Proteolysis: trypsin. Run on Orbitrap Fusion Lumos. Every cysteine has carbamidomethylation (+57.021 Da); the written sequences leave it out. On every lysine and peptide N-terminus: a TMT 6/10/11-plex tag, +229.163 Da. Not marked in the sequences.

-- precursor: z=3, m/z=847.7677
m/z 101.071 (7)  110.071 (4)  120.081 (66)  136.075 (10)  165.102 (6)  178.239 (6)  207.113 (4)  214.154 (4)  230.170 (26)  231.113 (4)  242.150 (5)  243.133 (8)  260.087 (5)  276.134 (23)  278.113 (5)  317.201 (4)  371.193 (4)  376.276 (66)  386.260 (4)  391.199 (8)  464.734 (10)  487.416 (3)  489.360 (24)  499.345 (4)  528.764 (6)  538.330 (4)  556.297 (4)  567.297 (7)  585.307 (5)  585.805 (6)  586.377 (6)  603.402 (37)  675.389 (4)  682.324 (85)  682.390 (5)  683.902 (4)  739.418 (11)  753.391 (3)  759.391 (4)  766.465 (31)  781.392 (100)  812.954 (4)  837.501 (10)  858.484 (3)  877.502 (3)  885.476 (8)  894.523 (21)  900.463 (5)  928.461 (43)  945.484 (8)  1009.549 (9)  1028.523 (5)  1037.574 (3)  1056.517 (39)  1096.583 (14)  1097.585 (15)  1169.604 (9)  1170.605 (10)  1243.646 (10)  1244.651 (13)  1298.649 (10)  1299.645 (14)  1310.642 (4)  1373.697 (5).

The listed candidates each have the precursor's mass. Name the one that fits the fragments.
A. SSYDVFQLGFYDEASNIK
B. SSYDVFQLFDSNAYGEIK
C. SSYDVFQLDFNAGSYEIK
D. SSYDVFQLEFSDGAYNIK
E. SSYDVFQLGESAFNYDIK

Best fit: D

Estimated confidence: 99%
Peaks accounted for:
101.071: Q immonium
120.081: F immonium
136.075: Y immonium
214.154: internal QL-28
230.170: tag ion
242.150: internal QL
243.133: internal LE
260.087: internal SDG
276.134: internal FQ
278.113: internal YN
317.201: b1
371.193: internal QLE
376.276: y1
391.199: internal YNI
489.360: y2
567.297: b3
586.377: y3-17
603.402: y3
682.324: b4
766.465: y4
781.392: b5
837.501: y5
877.502: y6-17
894.523: y6
900.463: a6
928.461: b6
1009.549: y7
1028.523: a7
1056.517: b7
1096.583: y8
1097.585: y8 isotope
1169.604: b8
1170.605: b8 isotope
1243.646: y9
1244.651: y9 isotope
1298.649: b9
1299.645: b9 isotope